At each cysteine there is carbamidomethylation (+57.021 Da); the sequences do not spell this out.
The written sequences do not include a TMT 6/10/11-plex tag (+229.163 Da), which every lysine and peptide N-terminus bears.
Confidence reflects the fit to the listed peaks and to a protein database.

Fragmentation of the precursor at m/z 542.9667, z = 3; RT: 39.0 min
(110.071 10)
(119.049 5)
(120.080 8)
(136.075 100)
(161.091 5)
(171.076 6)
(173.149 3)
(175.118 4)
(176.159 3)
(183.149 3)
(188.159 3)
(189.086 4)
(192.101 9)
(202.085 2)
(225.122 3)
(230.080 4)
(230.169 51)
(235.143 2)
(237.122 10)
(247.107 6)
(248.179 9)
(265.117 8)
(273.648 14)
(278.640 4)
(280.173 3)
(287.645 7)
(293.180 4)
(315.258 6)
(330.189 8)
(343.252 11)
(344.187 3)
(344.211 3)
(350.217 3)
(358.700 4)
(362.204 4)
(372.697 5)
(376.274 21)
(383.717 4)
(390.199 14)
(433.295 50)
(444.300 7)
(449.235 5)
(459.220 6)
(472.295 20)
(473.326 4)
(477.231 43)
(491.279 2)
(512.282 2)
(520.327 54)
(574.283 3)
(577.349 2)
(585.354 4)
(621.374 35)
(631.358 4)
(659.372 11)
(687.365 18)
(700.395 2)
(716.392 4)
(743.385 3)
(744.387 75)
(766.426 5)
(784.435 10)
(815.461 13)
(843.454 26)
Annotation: {"y1": 376.274, "y2": 433.295, "y3": 520.327, "y4": 621.374, "y5": 784.435, "b1": 390.199, "b2": 477.231, "b3": 574.283, "b4": 687.365, "b5": 744.387, "b6": 843.454, "y5-H2O": 766.426, "y5-H2O++": 383.717, "b2-H2O": 459.220, "a1": 362.204, "a2": 449.235, "a4": 659.372, "a5": 716.392, "a6": 815.461, "int. TS-CO": 161.091, "int. TS-H2O": 171.076, "int. TS": 189.086, "int. YT-CO": 237.122, "int. YT-H2O": 247.107, "int. YT": 265.117, "imm. Y": 136.075, "intact tag": 230.169}
Best hit: CSPIGVYTSGK (confident, 99%)
Monoisotopic mass: 1625.8853 Da
Matched intensity: 75%
From protein: DNA replication licensing factor MCM5 (Mcm5, P49718)

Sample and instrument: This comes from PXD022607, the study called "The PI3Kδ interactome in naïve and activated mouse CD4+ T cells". The sample comes from Mus musculus. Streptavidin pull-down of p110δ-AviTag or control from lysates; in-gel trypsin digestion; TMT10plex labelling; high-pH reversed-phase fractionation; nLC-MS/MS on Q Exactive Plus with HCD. The digestion used trypsin. The measurements used Q Exactive Plus as the mass spectrometer and HCD for fragmentation.